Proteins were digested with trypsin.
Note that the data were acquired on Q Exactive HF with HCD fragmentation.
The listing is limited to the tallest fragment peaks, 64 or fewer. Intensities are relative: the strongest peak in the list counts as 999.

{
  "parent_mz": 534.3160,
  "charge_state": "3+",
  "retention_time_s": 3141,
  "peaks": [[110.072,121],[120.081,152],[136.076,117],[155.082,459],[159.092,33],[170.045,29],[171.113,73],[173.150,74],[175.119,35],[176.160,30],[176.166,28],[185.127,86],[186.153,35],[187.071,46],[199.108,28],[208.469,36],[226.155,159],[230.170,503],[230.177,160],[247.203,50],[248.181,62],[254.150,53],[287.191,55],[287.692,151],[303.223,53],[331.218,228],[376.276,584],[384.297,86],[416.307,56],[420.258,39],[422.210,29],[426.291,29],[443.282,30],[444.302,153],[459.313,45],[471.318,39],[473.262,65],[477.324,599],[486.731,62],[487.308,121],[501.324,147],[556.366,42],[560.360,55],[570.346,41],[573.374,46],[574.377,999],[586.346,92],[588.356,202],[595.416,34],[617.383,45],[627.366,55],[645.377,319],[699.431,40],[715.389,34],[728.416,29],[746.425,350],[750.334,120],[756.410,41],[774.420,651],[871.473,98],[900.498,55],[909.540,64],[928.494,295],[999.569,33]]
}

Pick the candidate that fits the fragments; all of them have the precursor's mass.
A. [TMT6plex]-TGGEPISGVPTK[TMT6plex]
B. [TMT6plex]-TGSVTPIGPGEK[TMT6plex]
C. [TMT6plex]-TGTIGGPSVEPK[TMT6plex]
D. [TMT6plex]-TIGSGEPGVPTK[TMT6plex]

D fits best. Matching b and y ions: 7 for A, 2 for B, 4 for C and 12 for D.

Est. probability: 0.99
Marked peaks:
155.082 int(PG)
171.113 int(IG)
187.071 int(GE)
199.108 int(PT)
230.170 intact tag
254.150 int(PGV)
287.692 y3++
303.223 a1
331.218 b1
376.276 y1
416.307 a2
426.291 b2-H2O
444.302 b2
459.313 y2-H2O
477.324 y2
501.324 b3
556.366 y3-H2O
560.360 a4
570.346 b4-H2O
574.377 y3
588.356 b4
617.383 a5
627.366 b5-H2O
645.377 b5
746.425 a6
756.410 b6-H2O
774.420 b6
871.473 b7
900.498 a8
928.494 b8